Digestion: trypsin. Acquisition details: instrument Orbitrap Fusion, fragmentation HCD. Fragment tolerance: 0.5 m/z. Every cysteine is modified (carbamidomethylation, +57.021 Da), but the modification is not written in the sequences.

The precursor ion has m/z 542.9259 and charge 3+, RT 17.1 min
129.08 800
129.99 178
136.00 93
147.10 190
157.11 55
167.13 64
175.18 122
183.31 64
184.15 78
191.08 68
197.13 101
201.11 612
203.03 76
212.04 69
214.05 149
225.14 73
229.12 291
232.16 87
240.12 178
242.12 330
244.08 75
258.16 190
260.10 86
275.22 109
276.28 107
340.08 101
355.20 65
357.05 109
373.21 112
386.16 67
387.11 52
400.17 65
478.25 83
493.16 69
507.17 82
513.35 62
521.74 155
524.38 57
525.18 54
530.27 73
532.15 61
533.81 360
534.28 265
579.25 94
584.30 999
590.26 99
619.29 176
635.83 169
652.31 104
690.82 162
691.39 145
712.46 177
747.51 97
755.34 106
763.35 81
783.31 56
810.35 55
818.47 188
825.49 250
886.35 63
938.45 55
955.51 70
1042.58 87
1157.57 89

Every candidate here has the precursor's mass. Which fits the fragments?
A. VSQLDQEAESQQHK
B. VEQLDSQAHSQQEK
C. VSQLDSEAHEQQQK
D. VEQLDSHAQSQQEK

Choice D, VEQLDSHAQSQQEK.

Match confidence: 99%
Ion assignments: 129.08 y1-H2O | 201.11 a2 | 229.12 b2 | 147.10 y1 | 258.16 y2-H2O | 818.47 y7 | 619.29 y5 | 635.83 y11²⁺ | 690.82 y12-H2O²⁺ | 521.74 y9²⁺ | 357.05 b3 | 755.34 y13-H2O²⁺ | 340.08 b3-NH3 | 747.51 y6 | 579.25 y10²⁺ | 1157.57 y10 | 1042.58 y9 | 478.25 y8²⁺ | 955.51 y8 | 386.16 y3-H2O | 532.15 y4 | 938.45 y8-NH3